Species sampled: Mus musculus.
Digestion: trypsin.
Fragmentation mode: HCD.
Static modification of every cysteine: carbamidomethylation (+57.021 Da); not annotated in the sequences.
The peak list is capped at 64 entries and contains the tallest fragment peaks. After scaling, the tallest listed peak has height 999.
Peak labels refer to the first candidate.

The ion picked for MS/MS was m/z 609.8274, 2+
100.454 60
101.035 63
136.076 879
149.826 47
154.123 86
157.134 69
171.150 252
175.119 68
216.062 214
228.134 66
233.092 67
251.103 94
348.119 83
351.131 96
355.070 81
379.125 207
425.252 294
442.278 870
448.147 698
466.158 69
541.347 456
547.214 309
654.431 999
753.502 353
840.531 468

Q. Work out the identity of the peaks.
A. y1 +R (175.119), y4 +PGL (442.278), y5 +V (541.347), y6 +L (654.431), y7 +V (753.502), y8 +S (840.531), b1 +(carb)-G (101.035), b2 +D (216.062), b3 +Y (379.125), b4 +S (466.158), y4-17 (425.252), b4-18 (448.147), b5-18 (547.214), a3 (351.131), int. YS-18 (233.092), int. YS (251.103), Imm-Y (136.076)

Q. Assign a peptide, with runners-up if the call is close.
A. (carb)-GDYSVLVPGLR, 0.90

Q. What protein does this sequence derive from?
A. Prolow-density lipoprotein receptor-related protein 1 (Lrp1, Q91ZX7), residues 1288 to 1298.

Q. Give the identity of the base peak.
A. The ion y6 gives the peak at m/z 654.431; it corresponds to the last 6 residues (LVPGLR), charge 1+.

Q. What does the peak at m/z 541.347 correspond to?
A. m/z 541.347, ion y5, the last 5 residues (VPGLR), charge 1+.

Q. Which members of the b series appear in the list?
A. b1, b2, b3 and b4.